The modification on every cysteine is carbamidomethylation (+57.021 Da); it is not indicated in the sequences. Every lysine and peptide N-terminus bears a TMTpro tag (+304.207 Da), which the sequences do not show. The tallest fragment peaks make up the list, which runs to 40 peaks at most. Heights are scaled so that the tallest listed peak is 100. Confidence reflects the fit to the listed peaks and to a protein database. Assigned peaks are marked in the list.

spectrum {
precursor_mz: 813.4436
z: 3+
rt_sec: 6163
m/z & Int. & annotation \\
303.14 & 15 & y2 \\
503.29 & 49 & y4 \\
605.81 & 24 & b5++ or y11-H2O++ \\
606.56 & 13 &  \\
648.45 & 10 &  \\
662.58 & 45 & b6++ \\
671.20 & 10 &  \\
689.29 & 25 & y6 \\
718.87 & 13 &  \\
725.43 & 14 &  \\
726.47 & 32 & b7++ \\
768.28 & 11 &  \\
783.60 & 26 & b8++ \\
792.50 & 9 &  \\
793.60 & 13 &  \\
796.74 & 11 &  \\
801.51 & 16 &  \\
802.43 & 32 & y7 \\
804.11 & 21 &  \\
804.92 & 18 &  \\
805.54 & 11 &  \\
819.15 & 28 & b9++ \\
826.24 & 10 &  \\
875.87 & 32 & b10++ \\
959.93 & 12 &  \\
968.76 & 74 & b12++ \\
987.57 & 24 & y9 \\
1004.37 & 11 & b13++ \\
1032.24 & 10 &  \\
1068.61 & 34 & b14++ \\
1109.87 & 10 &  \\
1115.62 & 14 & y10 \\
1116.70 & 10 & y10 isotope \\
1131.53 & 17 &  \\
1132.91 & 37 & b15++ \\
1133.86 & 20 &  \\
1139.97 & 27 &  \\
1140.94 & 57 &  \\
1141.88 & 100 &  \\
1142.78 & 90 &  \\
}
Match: KQCANLQNAIADAEQR
Chance of being right: 99%
Next best: none in contention
PTMs: only the fixed ones | Monoisotopic mass: 2437.2993 Da | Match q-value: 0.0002 | From protein: Keratin, type II cytoskeletal 5 (KRT5, P13647) | Protein positions: 405-420 | Species: Homo sapiens | Neutral mass: 2437.309 Da | Order not fixed by the main ion series: K1-L6, A11-D12

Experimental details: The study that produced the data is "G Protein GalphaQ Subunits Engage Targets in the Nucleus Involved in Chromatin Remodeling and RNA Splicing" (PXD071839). Species of origin: Homo sapiens. Sample conditions: strain: HEK293A; material: cells; extract: streptavidin pulldown of biotinylated proteins; multiplexed conditions: Galphaq(Q209L)-TurboID, Galphaq(wild type)-TurboID, TurboID-CaaX control. Digest: trypsin. Fragment spectra were generated by CID and measured on Orbitrap Fusion. Fragment tolerance: 0.5 m/z.